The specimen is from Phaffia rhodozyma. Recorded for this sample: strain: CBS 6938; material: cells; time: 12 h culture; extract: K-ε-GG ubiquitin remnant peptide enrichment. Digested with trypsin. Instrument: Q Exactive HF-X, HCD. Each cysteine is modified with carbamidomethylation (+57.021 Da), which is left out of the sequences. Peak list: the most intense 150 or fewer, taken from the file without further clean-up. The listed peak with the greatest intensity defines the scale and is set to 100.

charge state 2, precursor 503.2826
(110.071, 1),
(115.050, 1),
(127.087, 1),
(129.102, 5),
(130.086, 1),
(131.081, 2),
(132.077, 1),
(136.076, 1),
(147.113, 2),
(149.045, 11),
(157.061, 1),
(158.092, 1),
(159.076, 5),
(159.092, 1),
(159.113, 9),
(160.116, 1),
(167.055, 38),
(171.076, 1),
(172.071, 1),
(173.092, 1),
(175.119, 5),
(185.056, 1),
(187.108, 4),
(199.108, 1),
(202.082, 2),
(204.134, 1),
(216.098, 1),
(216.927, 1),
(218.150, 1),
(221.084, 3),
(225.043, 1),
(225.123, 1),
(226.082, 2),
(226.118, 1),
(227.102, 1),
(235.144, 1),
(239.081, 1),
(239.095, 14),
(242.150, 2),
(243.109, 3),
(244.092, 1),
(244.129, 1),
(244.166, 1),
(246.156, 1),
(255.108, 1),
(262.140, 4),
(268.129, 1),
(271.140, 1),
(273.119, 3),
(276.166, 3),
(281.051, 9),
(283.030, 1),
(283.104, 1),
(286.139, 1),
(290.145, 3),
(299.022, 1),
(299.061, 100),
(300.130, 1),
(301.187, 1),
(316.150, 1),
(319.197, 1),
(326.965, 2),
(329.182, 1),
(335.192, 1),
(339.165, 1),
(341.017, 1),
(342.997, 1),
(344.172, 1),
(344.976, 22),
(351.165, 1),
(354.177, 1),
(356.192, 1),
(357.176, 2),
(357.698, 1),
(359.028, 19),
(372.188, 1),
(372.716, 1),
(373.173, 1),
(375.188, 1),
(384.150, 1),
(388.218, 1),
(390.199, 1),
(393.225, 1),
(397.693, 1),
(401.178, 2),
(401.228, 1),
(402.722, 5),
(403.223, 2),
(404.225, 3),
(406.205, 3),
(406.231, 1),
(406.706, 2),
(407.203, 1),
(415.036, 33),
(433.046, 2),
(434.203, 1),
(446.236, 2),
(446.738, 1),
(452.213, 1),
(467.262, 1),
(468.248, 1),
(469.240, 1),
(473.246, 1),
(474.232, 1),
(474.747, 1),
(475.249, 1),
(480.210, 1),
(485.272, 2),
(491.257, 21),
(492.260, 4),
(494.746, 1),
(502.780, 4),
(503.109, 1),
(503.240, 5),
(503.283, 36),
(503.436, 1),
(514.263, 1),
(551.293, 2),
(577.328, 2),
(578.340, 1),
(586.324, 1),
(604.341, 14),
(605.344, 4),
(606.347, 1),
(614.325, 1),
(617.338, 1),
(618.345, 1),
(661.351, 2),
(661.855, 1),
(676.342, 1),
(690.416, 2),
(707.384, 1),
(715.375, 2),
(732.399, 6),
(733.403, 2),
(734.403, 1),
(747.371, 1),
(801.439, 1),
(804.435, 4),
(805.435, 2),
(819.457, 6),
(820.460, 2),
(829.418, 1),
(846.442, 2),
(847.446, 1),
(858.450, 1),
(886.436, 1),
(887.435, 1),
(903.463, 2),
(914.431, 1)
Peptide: SVEIK[GG]TSK
Est. probability: 90%
Modifications: a diglycine remnant of ubiquitin on K5; Theoretical neutral mass: 1004.5502 Da; Intensity explained: 14%; Backbone bonds with an ion: 5 of 7; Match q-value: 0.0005; Source protein: Pre-rRNA-processing protein PNO1 (A0A0F7STM2); Organism: Phaffia rhodozyma
Assignments: 503.28 p^2 | 159.11 a2 | 819.46 y6 | 129.10 y1-H2O | 187.11 b2 | 577.33 y4 | 690.42 y5 | 820.46 y6+i | 147.11 y1 | 801.44 y6-H2O | 130.09 y1-NH3 | 335.19 y3 | 316.15 b3 | 160.12 a2+i | 401.23 y6-H2O^2
Probable co-eluting peptide: TGNQLSQTR [z=2] - 159.08 b2 | 175.12 y1 | 273.12 b3 | 276.17 y2 | 401.18 b4 | 404.23 y3 | 491.26 y4 | 514.26 b5 | 604.34 y5 | 732.40 y6 | 846.44 y7 | 903.46 y8